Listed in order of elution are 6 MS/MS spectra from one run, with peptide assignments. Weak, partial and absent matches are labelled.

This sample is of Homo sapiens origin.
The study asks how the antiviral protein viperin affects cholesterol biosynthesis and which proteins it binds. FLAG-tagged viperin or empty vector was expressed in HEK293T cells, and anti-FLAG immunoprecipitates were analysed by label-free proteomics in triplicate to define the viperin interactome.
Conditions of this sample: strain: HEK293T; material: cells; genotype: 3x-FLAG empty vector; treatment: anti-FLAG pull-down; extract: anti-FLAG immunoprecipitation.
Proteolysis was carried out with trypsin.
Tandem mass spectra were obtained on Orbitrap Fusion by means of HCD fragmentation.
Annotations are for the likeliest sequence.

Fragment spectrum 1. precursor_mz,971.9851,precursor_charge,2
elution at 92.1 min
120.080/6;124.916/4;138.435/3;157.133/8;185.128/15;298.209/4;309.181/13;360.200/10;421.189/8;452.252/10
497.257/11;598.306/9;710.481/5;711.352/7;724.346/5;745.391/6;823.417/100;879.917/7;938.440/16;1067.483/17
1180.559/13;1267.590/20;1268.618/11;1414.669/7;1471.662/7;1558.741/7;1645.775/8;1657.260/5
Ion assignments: y3 +ANR = 360.200, y4 +H = 497.257, y5 +T = 598.306, y7 +PQ = 823.417, y8 +D = 938.440, y9 +E = 1067.483, y10 +L = 1180.559, y11 +S = 1267.590, y12 +F = 1414.669, y14 +SG = 1558.741, y15 +S = 1645.775, y16^2 +L = 879.917, b2 +AL = 185.128, b3 +L = 298.209, b8-H2O = 745.391, a2 = 157.133, imm F = 120.080
Ranking: {"ALLSSGFSLEDPQTHANR": "99%"}
Theoretical neutral mass: 1941.9545 Da
Backbone bonds with an ion: 12 of 17
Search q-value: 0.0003
Order taken from the database: A1-L2, S5-G6, P12-Q13, A16-R18

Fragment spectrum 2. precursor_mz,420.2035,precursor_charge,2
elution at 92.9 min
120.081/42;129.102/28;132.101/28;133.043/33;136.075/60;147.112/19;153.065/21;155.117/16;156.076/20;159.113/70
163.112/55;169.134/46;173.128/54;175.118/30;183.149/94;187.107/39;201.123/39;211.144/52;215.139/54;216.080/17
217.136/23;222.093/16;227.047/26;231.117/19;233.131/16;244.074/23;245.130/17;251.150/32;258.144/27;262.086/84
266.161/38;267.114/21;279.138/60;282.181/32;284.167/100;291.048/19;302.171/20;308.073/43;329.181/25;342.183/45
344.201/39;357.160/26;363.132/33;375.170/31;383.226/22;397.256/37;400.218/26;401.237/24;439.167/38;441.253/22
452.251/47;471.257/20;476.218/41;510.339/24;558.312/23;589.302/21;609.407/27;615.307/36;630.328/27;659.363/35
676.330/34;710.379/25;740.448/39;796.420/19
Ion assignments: y1 +I = 132.101, y2 +M[+15.9949] = 279.138, y3 +C[+57.0215] = 439.167, b2 +VS = 187.107, b4 +LT = 401.237, y2-CH4SO = 215.139, y3-CH4SO = 375.170, y4-CH4SO = 476.218, y5-CH4SO = 589.302, y6-CH4SO = 676.330, b3-H2O = 282.181, b4-H2O = 383.226, a2 = 159.113, imm C(cam) = 133.043
Ranking: {"VSLTC[+57.0215]M[+15.9949]I": "45%"}

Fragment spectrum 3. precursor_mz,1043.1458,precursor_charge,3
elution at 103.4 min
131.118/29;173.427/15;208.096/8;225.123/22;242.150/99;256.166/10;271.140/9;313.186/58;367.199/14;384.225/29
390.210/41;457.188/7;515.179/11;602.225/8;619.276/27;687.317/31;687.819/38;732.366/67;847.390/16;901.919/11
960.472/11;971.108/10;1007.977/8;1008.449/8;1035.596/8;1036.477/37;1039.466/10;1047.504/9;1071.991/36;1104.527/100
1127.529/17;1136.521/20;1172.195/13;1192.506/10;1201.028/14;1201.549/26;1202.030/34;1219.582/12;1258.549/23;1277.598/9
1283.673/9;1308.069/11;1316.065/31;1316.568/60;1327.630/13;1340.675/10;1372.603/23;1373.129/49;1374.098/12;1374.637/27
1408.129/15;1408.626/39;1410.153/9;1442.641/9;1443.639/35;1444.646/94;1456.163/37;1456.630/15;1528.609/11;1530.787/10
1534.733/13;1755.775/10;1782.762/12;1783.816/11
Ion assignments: y4 = 390.210, y7 +GGD = 619.276, y8 +L = 732.366, y9 +D = 847.390, y10 +L = 960.472, y11 +S = 1047.504, y12 +G = 1104.527, y15^2 +PGN[+0.9840] = 687.317, y21^2 = 1007.977, y22^2 +G = 1036.477, y23^2 +A = 1071.991, y24^2 +E = 1136.521, y25^2 +E = 1201.028, y26^2 +D = 1258.549, y27^2 +D = 1316.065, y28^2 +L = 1372.603, y29^2 +A = 1408.129, y30^2 +A = 1443.639, b2 +LQ = 242.150, b3 +A = 313.186, b4 +A = 384.225, y13-H2O = 1201.549, b2-NH3 = 225.123, b4-NH3 = 367.199, b10-NH3 = 1039.466, int. AAL = 256.166, int. QAA = 271.140, y15^2 13C = 687.819, y27^2 13C = 1316.568, y29^2 13C = 1408.626
Ranking: {"LQAALDDEEAGGRPAMEPGN[+0.9840]GSLDLGGDSAGR": "90%"}
Theoretical neutral mass: 3126.4160 Da
Backbone bonds with an ion: 18 of 31
Order taken from the database: L1-Q2, G12-E17, P18-N20, G26-D28, S29-R32

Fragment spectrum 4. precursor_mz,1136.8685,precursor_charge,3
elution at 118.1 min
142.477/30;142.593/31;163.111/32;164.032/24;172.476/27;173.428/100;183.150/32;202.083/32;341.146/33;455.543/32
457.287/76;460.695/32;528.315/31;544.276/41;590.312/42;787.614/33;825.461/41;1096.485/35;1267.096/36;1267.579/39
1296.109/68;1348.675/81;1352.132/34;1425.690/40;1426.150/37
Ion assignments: y4 = 457.287, y5 +A = 528.315, y12 = 1348.675, y22^2 = 1267.096, y24^2 +LG = 1352.132, y25^2 +F = 1425.690, b2 +NS = 202.083
Ranking: {"NSSAQAFLGPEN[+0.9840]PEEPYLDGINYNC[+57.0215]VAPGKR": "45%"}

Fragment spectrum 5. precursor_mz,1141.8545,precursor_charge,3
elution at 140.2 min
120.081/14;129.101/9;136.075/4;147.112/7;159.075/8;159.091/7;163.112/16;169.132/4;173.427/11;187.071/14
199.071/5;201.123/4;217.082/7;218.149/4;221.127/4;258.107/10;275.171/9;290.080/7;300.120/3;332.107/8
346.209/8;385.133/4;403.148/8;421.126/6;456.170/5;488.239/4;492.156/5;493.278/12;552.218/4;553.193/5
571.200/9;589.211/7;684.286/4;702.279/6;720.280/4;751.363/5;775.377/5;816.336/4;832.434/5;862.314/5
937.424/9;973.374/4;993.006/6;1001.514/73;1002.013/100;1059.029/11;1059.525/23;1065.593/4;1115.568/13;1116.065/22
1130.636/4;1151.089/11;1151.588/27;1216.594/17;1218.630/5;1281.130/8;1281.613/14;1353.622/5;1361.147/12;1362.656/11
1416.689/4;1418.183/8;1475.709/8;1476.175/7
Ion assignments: y1 +K = 147.112, y2 +A = 218.149, y3 +G = 275.171, y4 +A = 346.209, y5 +F = 493.278, y7 +EE = 751.363, y9 +GE = 937.424, y14^2 = 775.377, y18^2 = 1001.514, y19^2 +D = 1059.029, y20^2 +L = 1115.568, y21^2 +A = 1151.089, y22^2 +M = 1216.594, y23^2 +E = 1281.130, y24^2 +C[+57.0215] = 1361.147, b2 +GE = 187.071, b3 +A = 258.107, b6 +SED = 589.211, b8 +LC[+57.0215] = 862.314, y1-H2O = 129.101, y2-NH3 = 201.123, y18-NH3^2 = 993.006, b5-H2O = 456.170, b6-H2O = 571.200, b7-H2O = 684.286, b9-H2O = 973.374, a2 = 159.075, int. SE-H2O = 199.071, int. SE = 217.082, int. C[+57.0215]E = 290.080, int. SED = 332.107, int. ASED = 403.148, int. C[+57.0215]EMA = 492.156, imm F = 120.081, y18^2 13C = 1002.013, y19^2 13C = 1059.525, y20^2 13C = 1116.065, y21^2 13C = 1151.588
Ranking: {"GEASEDLC[+57.0215]EMALDPELLLLRDDGEEEFAGAK with an M+1 precursor": "85%"}
Theoretical neutral mass: 3421.5541 Da
Backbone bonds with an ion: 18 of 30
Order taken from the database: G1-E2, S4-D6, P14-L17, L18-D22, G23-E24

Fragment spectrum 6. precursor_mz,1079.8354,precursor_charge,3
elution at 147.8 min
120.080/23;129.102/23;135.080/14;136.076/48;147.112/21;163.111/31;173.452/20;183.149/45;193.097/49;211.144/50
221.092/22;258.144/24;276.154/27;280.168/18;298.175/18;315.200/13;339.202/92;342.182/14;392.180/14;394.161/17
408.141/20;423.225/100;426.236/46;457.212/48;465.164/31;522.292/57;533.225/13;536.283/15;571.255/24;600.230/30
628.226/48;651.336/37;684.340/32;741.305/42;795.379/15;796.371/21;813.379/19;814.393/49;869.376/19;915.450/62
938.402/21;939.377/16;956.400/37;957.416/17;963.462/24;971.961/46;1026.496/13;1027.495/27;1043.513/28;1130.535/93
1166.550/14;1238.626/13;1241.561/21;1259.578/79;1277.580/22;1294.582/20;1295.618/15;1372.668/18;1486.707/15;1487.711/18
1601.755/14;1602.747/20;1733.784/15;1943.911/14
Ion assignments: y1 +K = 147.112, y2 +E = 276.154, y3 +F = 423.225, y4 +V = 522.292, y5 +E = 651.336, y6 +Y = 814.393, y7 +T = 915.450, y8 +Q = 1043.513, y9 +S = 1130.535, y10 +E = 1259.578, y11 +L = 1372.668, y12 +N = 1486.707, y13 +D = 1601.755, y16^2 +PLM = 971.961, b2 +GY = 221.092, b4 +ED = 465.164, b5 +Y = 628.226, b6 +L = 741.305, b7 +Q = 869.376, b8 +S = 956.400, b10 +PL = 1166.550, b11 +Q = 1294.582, y1-H2O = 129.102, y2-H2O = 258.144, y8-NH3 = 1026.496, y10-H2O = 1241.561, y16-NH3^2 = 963.462, y17-NH3^2 = 1027.495, b8-H2O = 938.402, b8-NH3 = 939.377, b11-NH3 = 1277.580, b13-NH3 = 1487.711, b15-NH3 = 1733.784, a2 = 193.097, a5 = 600.230, int. PL-CO = 183.149, int. PL = 211.144, int. SPL-H2O = 280.168, int. SPL = 298.175, int. PLQ = 339.202, int. DYL = 392.180, int. TYE = 394.161, int. YED = 408.141, int. LQSP = 426.236, int. PLMD = 457.212, int. PLMDN = 571.255, int. PLMDNL = 684.340, imm F = 120.080, imm Y = 136.076, y13 13C = 1602.747
Ranking: {"GYEDYLQSPLQPLMDNLESQTYEVFEK with an M+1 precursor": "90%"}
Theoretical neutral mass: 3235.4907 Da
Backbone bonds with an ion: 21 of 26
Order taken from the database: G1-Y2, E3-D4, P9-L10, P12-M14